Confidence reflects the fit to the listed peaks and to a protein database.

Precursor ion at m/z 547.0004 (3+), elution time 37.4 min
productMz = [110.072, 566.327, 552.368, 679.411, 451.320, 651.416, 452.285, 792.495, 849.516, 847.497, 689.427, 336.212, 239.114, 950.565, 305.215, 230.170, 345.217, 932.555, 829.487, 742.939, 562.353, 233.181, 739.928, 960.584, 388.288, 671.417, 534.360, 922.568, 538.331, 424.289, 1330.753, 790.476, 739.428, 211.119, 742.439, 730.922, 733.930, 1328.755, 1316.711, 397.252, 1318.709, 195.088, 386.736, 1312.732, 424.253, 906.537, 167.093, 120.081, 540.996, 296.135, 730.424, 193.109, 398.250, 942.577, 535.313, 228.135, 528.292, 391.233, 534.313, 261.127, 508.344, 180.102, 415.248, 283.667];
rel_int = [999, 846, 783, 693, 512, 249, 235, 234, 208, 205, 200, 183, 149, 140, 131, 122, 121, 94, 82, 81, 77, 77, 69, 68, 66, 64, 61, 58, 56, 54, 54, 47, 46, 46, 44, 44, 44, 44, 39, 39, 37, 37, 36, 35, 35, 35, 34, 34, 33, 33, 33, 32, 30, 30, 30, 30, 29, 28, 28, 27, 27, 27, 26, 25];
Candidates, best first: {"[TMTpro]-FNILGTHTK[TMTpro]": "99%"}
Monoisotopic mass: 1637.9750 Da
Precursor error: +2.7 ppm
Cleavages seen: 8 of 8
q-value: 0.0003
Species: Homo sapiens
Order not fixed by the main ion series: none
Fragment assignments:
y1: 451.320
y2: 552.368
y3: 689.427
y3++: 345.217
y4: 790.476
y5: 847.497
y5++: 424.253
y6: 960.584
b1: 452.285
b2: 566.327
b3: 679.411
b4: 792.495
b5: 849.516
b6: 950.565
y2-H2O: 534.360
y3-H2O: 671.417
y3-H2O++: 336.212
y4-H2O++: 386.736
y5-H2O: 829.487
y5-H2O++: 415.248
y6-H2O: 942.577
b6-H2O: 932.555
b7-H2O++: 535.313
a1: 424.289
a2: 538.331
a3: 651.416
a6: 922.568
p-H2O+++: 540.996
internal TH-CO: 211.119
internal NI: 228.135
internal TH: 239.114
internal GTH: 296.135
H immonium: 110.072
F immonium: 120.081
cleaved tag: 305.215

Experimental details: The sample analysed here came from Homo sapiens. Sample conditions: material: cells; health: childhood B cell precursor acute lymphoblastic leukemia; extract: soluble protein after heat treatment; fraction: 57. Peptides were produced with trypsin as the protease. Acquisition details: instrument Q Exactive HF, fragmentation HCD.